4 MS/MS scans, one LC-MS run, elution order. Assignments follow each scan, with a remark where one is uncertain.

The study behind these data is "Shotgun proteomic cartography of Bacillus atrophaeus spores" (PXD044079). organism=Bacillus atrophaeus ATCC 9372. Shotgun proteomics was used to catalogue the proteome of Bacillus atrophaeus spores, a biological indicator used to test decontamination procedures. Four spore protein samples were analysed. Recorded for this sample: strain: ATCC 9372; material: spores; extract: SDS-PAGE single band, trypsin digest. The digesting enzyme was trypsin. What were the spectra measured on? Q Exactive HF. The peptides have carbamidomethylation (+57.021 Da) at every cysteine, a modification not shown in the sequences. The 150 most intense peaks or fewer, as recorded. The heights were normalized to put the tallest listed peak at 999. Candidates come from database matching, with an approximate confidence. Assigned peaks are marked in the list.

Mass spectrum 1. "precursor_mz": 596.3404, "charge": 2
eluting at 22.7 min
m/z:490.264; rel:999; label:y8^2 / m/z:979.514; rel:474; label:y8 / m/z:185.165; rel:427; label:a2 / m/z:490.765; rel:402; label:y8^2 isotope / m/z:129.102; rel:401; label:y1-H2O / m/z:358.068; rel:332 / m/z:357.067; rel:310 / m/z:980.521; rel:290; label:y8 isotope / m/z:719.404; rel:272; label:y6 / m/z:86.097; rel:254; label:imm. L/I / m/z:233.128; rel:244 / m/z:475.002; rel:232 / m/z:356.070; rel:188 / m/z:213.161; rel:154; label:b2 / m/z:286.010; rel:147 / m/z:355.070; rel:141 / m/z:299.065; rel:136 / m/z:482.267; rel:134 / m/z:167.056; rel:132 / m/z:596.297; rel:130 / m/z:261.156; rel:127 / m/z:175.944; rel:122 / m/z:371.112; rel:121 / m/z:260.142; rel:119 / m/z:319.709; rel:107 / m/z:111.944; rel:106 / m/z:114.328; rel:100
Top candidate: IVPYNTQTKK (uncertain)

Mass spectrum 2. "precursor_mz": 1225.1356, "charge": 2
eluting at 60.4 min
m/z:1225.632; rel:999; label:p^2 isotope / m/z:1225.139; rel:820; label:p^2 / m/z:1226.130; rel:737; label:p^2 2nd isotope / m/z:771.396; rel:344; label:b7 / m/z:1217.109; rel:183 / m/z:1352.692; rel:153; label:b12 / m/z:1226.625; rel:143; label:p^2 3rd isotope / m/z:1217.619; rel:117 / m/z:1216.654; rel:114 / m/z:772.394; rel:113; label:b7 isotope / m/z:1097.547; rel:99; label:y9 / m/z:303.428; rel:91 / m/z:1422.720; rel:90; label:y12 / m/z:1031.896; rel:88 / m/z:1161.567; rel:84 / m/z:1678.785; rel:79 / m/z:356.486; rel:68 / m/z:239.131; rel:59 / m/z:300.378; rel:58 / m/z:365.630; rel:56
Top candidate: ASIRDLDQKPLDEKEYSSLNK (uncertain)

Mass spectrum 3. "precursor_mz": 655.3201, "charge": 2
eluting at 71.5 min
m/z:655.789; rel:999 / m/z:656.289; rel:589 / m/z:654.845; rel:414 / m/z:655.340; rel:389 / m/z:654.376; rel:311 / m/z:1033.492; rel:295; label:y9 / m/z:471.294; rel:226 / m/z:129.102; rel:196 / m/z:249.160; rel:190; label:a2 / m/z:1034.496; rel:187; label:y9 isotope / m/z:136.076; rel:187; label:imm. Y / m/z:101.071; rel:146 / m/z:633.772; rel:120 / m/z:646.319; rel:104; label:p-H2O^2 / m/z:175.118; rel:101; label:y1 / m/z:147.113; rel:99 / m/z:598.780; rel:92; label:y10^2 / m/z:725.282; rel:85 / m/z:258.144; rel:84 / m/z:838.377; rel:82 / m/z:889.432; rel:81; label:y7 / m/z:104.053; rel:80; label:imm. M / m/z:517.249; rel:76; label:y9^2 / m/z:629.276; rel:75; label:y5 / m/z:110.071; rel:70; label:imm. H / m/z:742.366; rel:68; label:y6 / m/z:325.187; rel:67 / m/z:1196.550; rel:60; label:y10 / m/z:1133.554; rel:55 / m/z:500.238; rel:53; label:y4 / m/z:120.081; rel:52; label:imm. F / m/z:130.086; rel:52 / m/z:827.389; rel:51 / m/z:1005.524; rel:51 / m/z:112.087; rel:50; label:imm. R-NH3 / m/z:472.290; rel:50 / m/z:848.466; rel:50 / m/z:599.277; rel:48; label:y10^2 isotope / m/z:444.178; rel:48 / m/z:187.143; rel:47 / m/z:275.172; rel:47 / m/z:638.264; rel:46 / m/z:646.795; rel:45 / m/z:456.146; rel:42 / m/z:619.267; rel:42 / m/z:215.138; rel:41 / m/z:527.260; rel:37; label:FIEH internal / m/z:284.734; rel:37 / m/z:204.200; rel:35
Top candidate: IYGSFIEHMGR (secure)
Theoretical neutral mass: 1308.6285 Da
Precursor mass error: -2.2 ppm

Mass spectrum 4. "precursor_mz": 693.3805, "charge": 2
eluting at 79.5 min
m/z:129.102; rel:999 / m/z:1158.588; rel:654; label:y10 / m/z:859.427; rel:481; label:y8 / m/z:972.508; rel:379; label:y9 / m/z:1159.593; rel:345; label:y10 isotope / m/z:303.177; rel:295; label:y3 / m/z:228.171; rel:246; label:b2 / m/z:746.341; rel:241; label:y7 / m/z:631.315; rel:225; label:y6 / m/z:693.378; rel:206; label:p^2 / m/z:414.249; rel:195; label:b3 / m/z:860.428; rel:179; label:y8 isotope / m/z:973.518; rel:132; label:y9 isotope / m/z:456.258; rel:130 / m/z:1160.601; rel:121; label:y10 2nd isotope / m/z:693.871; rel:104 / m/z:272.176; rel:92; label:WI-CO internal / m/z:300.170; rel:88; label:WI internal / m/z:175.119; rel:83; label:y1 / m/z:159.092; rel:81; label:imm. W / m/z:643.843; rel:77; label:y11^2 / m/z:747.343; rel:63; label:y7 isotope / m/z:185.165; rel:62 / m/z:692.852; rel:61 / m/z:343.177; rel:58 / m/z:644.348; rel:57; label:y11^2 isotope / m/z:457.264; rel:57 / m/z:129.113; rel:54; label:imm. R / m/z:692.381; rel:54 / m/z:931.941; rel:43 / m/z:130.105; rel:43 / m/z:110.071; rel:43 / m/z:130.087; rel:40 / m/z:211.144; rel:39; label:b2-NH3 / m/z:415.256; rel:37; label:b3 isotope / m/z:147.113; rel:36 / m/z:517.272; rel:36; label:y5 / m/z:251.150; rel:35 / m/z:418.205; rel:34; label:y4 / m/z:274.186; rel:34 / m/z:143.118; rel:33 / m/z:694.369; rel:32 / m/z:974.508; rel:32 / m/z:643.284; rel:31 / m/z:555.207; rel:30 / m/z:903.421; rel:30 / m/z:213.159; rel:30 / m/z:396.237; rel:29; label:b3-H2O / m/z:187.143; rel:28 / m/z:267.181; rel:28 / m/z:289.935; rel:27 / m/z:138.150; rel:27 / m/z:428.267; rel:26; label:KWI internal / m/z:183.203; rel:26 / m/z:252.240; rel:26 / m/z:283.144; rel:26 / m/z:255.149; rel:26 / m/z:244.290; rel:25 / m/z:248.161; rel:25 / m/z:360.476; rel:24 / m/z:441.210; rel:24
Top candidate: VKWILDNVDGAR (secure)
Theoretical neutral mass: 1384.7463 Da
Precursor mass error: +0.1 ppm